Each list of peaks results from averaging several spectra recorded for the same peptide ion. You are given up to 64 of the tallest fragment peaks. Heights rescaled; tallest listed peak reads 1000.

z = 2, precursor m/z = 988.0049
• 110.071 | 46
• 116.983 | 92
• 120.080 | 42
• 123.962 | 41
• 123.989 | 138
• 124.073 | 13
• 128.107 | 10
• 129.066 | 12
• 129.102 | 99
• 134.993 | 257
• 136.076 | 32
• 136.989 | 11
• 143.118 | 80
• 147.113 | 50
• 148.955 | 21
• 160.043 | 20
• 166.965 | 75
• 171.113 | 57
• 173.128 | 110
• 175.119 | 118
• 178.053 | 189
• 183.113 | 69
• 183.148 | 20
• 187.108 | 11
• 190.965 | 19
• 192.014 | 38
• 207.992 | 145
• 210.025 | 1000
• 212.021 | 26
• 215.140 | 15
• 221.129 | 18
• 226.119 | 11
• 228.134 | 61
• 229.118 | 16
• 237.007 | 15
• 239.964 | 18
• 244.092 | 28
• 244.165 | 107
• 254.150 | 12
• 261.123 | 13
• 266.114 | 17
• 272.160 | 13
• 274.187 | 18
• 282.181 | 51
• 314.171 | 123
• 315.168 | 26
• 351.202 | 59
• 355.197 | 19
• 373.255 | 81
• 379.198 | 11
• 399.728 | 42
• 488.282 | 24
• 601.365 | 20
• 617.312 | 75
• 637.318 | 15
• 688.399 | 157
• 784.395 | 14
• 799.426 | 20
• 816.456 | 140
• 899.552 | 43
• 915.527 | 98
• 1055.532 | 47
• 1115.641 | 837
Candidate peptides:
- AGQM(ox)GNERVTVQSLDVVR (confidence 99%)
Chemical formula: C80H139N27O29S
Intensity explained: 33%
From protein: Large ribosomal subunit protein uL3 (rplC, P60438)
Protein positions: 162-179
Protein's organism: Escherichia coli
Assignments:
| m/z | ion |
|---|---|
| 175.12 | y_1 |
| 274.19 | y_2 |
| 373.26 | y_3 |
| 488.28 | y_4 |
| 601.37 | y_5 |
| 688.40 | y_6 |
| 816.46 | y_7 |
| 915.53 | y_8 |
| 1115.64 | y_10 |
| 129.07 | b_2 |
| 799.43 | y_7-NH3 |
| 314.17 | int(DVV) |
| 315.17 | int(VQS) |

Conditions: The sample comes from Escherichia coli. Frag. method: HCD.